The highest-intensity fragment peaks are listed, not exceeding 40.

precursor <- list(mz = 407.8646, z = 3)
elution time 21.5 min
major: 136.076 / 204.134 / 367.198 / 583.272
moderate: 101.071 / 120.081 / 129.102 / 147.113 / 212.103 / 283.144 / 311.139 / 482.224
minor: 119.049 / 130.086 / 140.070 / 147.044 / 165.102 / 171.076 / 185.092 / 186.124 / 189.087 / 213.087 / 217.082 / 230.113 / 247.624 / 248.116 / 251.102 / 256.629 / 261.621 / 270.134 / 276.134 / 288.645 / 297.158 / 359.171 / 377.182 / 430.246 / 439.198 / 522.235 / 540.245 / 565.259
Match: YFQTVTDYGK
Confidence in the match: near certain, 99%
Modifications: none
Elemental formula: C57H80N12O18
Calculated monoisotopic mass: 1220.5714 Da
Species: Homo sapiens
Observed mass: 1220.572 Da
Peak labels: Imm-Q = 101.071 | Imm-F = 120.081 | y1-H2O = 129.102 | y1-NH3 = 130.086 | Imm-Y = 136.076 | y1 = 147.113 | y2-H2O = 186.124 | int TD-CO = 189.087 | y2 = 204.134 | int QT-H2O = 212.103 | int TD = 217.082 | int QT = 230.113 | int FQ = 276.134 | a2 = 283.144 | b2 = 311.139 | int FQT-H2O = 359.171 | y3 = 367.198 | int FQT = 377.182 | b3 = 439.198 | y4 = 482.224 | b4-H2O = 522.235 | b4 = 540.245 | y5-H2O = 565.259 | y5 = 583.272

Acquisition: Organism: Homo sapiens. Fragmentation was done with HCD.